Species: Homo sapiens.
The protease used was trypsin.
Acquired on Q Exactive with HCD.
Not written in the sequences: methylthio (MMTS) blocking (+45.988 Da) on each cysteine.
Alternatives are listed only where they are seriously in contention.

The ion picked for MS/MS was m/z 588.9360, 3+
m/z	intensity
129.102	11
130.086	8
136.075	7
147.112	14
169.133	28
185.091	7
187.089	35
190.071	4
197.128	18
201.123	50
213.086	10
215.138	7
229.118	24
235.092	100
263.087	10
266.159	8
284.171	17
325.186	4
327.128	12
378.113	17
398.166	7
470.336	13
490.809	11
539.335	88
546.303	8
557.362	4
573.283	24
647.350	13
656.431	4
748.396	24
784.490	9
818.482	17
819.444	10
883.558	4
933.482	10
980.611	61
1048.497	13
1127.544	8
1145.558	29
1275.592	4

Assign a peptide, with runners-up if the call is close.
CIDLEPDNATTYVHK [secure]

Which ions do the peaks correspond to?
a_2 235.092; internal ID-28 201.123; y_10 1145.558; y_10^2+ 573.283; y_6 748.396; internal ID 229.118; y_2 284.171; b_3 378.113; y_1 147.112; y_5 647.350; y_9 1048.497; internal PDN 327.128; y_1-18 129.102; b_2 263.087; y_7 819.444; y_8 933.482; internal PD 213.086; y_10-18 1127.544; y_1-17 130.086; y_4 546.303; y_2-18 266.159; imm Y 136.075; internal PDNA 398.166; internal PD-28 185.091

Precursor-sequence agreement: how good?
The theoretical m/z is 588.9359, which gives an error of +0.2 ppm.

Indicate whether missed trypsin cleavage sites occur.
None present.